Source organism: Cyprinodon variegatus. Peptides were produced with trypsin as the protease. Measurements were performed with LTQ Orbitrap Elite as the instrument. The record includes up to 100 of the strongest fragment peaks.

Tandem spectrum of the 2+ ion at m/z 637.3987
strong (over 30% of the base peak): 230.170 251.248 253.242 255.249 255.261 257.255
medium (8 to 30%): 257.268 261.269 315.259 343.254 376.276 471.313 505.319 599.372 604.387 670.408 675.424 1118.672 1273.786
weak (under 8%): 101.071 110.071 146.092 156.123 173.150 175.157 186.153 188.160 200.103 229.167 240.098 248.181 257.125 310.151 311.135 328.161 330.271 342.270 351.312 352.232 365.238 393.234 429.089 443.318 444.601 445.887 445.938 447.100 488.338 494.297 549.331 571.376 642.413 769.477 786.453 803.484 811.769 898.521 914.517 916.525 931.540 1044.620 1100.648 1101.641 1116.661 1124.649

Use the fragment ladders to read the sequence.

The neutral mass of the precursor (m/z 637.3987, 2+) is 1272.783 Da.

Beginning at water plus a proton (19.018), read the y ions from the C-terminus:
y1 376.276: +357.258 = K(+229.16)
y2 505.319: +129.043 = E
y3 604.387: +99.068 = V
y4 675.424: +71.037 = A
y5 803.484: +128.060 = Q
y6 931.540: +128.056 = Q
Taking the last y ion from MH+ leaves 342.25 = L/I with the terminal +229.16

Starting from a proton (1.007), the b series reads from the N-terminus:
b1 343.254: +342.247 = L/I with the terminal +229.16
b2 471.313: +128.059 = Q
b3 599.372: +128.059 = Q
b4 670.408: +71.036 = A
b5 769.477: +99.069 = V
b6 898.521: +129.044 = E
What remains between the final b ion and the whole peptide (MH+, less water)? 357.26 = K(+229.16)

Calculated mass 1272.781 Da; matched peptide (+229.16)-IQQAVEK(+229.16). The mass differences alone cannot distinguish L from I.

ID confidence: 99%
Identified fragments:
- Q immonium, 101.071
- intact tag, 230.170
- a(1), 315.259
- QQA internal, 328.161
- b(1), 343.254
- y(1), 376.276
- a(2), 443.318
- b(2), 471.313
- y(2), 505.319
- a(3), 571.376
- b(3), 599.372
- y(3), 604.387
- a(4), 642.413
- b(4), 670.408
- y(4), 675.424
- b(5), 769.477
- y(5)-NH3, 786.453
- y(5), 803.484
- b(6), 898.521
- y(6)-NH3, 914.517
- y(6), 931.540
- prec, 1273.786